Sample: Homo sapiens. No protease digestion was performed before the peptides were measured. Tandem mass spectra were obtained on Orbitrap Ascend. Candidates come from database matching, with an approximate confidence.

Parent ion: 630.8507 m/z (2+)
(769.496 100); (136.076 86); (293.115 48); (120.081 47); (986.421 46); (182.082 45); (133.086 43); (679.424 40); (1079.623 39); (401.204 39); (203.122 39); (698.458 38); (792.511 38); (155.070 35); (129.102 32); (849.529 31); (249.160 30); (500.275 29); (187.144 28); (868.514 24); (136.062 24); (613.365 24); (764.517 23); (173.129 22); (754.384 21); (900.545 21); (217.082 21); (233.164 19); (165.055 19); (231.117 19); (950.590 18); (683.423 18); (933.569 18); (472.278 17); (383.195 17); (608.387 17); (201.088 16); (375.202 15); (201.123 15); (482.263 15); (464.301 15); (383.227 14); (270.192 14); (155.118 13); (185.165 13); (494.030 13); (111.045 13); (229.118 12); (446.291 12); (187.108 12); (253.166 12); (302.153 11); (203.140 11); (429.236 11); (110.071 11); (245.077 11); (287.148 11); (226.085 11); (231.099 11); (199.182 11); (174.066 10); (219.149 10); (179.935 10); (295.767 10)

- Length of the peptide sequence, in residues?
  11 residues long.

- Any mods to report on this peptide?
  No, there is none to report.

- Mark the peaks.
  {"182.082": "y1+ +Y", "270.192": "b2+ +LR", "608.387": "b5+ +PIQ", "679.424": "b6+ +A", "792.511": "b7+ +L", "849.529": "b8+ +G", "950.590": "b9+ +T", "1079.623": "b10+ +E", "293.115": "y2-H2O+", "253.166": "b2-NH3+", "764.517": "a7+", "401.204": "LGTE internal", "136.076": "imm. Y"}

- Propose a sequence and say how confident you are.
  LRPIQALGTEY
ID confidence: firm, 99%